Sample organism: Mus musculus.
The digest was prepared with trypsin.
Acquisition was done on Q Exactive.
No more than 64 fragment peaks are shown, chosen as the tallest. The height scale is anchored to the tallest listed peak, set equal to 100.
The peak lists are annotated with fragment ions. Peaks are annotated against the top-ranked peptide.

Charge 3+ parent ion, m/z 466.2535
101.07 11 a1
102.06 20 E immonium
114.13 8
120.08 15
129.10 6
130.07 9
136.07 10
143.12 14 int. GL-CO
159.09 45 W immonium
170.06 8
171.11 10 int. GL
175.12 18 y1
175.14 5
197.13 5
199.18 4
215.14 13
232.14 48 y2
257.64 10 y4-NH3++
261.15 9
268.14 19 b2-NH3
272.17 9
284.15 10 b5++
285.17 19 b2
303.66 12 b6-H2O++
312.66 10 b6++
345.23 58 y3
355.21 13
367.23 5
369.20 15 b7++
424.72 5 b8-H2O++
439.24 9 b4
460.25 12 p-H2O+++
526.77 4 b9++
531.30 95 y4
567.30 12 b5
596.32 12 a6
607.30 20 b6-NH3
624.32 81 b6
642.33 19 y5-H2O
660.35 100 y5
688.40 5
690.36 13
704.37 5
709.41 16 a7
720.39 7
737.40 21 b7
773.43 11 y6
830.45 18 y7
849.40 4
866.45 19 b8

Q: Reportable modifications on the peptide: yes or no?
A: Modifications to report: none.

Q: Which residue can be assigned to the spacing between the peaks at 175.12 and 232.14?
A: The match is glycine (G): gap 57.02, residue mass 57.02.

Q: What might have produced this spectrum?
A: QRPGQGLEWIGR
P(correct): 99%